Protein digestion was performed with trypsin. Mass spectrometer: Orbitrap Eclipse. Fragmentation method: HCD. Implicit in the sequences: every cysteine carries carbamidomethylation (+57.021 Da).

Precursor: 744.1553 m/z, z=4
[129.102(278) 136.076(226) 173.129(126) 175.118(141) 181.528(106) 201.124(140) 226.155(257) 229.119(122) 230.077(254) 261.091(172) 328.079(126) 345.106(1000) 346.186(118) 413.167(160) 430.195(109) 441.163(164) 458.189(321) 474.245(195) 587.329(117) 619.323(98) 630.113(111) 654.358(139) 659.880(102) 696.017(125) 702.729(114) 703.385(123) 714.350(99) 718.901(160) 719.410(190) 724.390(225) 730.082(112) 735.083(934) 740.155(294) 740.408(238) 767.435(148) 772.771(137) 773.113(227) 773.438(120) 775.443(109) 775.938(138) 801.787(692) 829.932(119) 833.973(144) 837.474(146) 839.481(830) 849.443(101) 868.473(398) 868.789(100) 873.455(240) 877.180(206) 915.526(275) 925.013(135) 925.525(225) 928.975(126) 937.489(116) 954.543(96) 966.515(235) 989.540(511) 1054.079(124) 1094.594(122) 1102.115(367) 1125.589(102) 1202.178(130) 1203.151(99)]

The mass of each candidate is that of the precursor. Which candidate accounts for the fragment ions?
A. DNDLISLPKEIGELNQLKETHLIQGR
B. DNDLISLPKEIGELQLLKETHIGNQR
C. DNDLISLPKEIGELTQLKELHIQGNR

DNDLISLPKEIGELTQLKELHIQGNR, labeled C.

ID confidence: 99%
Fragment matches: 175.12 (y_1); 346.19 (y_3); 474.25 (y_4); 587.33 (y_5); 724.39 (y_6); 837.47 (y_7); 966.52 (y_8); 1094.59 (y_9); 718.90 (y_12++); 775.44 (y_13++); 868.47 (y_15++); 925.01 (y_16++); 989.54 (y_17++); 702.73 (y_18+++); 1102.12 (y_19++); 735.08 (y_19+++); 772.77 (y_20+++); 1202.18 (y_21++); 801.79 (y_21+++); 839.48 (y_22+++); 877.18 (y_23+++); 915.53 (y_24+++); 230.08 (b_2); 345.11 (b_3); 458.19 (b_4); 1125.59 (b_10); 328.08 (b_3-NH3); 441.16 (b_4-NH3); 430.20 (a_4); 173.13 (int. IS-CO); 201.12 (int. IS); 226.16 (int. PK); 229.12 (int. DL); 775.94 (y_13++ isotope)